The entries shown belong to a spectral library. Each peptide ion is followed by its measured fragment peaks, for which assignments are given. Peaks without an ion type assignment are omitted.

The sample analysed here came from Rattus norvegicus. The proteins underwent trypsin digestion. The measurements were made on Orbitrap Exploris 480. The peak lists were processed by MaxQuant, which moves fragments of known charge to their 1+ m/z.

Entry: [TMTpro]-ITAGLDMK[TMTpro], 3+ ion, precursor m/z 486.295
143.117,"181" internal GL-CO
171.112,"82" internal GL
229.118,"53" internal LD
286.138,"30" internal GLD
291.683,"30" y2^2+
305.214,"186" cleaved tag
390.302,"148" a1
418.297,"365" b1
451.319,"912" y1
501.334,"123" b2-H2O
519.346,"288" b2
572.371,"187" b3-H2O
582.359,"378" y2
590.381,"261" b3
647.403,"999" b4
697.385,"286" y3
732.494,"36" a5
760.485,"47" b5
875.513,"198" b6
Est. probability: 99%

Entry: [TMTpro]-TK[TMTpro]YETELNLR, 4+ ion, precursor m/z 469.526
136.075,"610" Imm-Y
158.092,"36" y1-NH3
175.118,"145" y1
200.138,"27" internal LN-CO
203.102,"53" internal ET-CO
213.086,"33" internal ET-H2O
228.134,"46" internal LN
231.096,"40" internal ET
271.176,"30" y2-NH3
288.202,"50" y2
293.112,"25" internal YE
305.213,"137" cleaved tag
385.218,"70" y3-NH3
402.245,"177" y3
406.261,"84" b1
498.302,"13" y4-NH3
515.328,"373" y4
626.361,"64" y5-H2O
644.371,"195" y5
671.877,"19" b6-H2O^2+
727.407,"21" y6-H2O
745.418,"206" y6
810.567,"190" a2
838.561,"999" b2
856.449,"55" y7-H2O
874.459,"30" y7
1001.624,"400" b3
1102.672,"73" a4
1130.666,"252" b4
1203.721,"16" a5
1213.702,"93" b5-H2O
1231.714,"48" b5
1332.761,"26" a6
1360.755,"56" b6
Est. probability: 99%